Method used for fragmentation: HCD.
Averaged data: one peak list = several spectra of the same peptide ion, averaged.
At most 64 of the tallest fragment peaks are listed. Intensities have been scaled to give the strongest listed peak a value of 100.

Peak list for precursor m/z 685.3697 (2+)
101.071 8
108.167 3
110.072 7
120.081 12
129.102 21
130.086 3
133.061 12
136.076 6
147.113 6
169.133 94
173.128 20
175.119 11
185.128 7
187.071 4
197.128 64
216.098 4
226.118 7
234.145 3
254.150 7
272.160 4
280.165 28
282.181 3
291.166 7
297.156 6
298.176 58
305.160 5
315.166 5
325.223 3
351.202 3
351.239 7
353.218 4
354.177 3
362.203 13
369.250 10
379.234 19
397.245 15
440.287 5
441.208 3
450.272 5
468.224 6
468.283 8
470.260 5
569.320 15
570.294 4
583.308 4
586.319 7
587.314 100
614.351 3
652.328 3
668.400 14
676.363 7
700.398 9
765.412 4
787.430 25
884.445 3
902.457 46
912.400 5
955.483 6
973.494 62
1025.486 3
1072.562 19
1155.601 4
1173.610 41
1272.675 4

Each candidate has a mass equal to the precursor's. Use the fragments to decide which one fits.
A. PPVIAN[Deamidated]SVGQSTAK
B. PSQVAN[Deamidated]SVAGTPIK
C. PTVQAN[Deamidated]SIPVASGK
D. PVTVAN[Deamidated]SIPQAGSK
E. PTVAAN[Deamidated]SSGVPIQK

The answer is PVTVAN[Deamidated]SIPQAGSK, option D.

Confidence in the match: 0.99
Labelled peaks: y6 587.314, a2 169.133, b2 197.128, y10 973.494, b3 298.176, y9 902.457, y12 1173.610, b3-H2O 280.165, y8 787.430, y1-H2O 129.102, b4-H2O 379.234, y11 1072.562, b4 397.245, y4 362.203, a4 369.250, y7 700.398, imm Q 101.071, b5 468.283, y3 291.166, int TVA-H2O 254.150, int PQ 226.118, p-H2O^2 676.363, y1 147.113, y10-H2O 955.483, int PQA 297.156, b5-H2O 450.272, a5 440.287, b6 583.308, int AGS 216.098, y12-H2O 1155.601, y13 1272.675, b8-H2O 765.412, int AN[Deamidated] 187.071, int TVA 272.160, y1-NH3 130.086, y2 234.145, int PQAGS 441.208, b7-H2O 652.328, int PQAG 354.177, y9-H2O 884.445